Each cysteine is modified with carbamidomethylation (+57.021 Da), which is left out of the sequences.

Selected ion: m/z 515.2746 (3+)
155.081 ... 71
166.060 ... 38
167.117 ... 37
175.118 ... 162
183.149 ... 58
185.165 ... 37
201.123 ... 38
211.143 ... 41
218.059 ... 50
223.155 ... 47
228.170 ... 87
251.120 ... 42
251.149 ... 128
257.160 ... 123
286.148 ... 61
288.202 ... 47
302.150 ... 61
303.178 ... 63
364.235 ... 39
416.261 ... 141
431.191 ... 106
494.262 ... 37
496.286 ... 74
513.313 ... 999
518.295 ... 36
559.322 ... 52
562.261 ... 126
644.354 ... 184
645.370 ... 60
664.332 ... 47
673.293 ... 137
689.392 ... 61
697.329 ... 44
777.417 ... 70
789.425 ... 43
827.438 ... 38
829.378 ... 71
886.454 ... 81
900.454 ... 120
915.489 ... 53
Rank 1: VKPGFEGGQMPLQR
Posterior probability: 0.99
Molecular formula: C68H110N20O19S; Calculated monoisotopic mass: 1542.7977 Da; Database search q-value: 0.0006; Neutral mass: 1542.802 Da
What each peak is:
| m/z | ion |
|---|---|
| 155.08 | internal-PG |
| 175.12 | y1 |
| 211.14 | b2-NH3 |
| 228.17 | b2 |
| 257.16 | y4++ |
| 286.15 | y2-NH3 |
| 302.15 | internal-PGF |
| 303.18 | y2 |
| 364.24 | b4-H2O |
| 416.26 | y3 |
| 431.19 | internal-PGFE |
| 496.29 | y4-NH3 |
| 513.31 | y4 |
| 644.35 | y5 |
| 886.45 | y8 |
| 900.45 | b9 |

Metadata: The digest was prepared with trypsin. MS instrument: Q Exactive.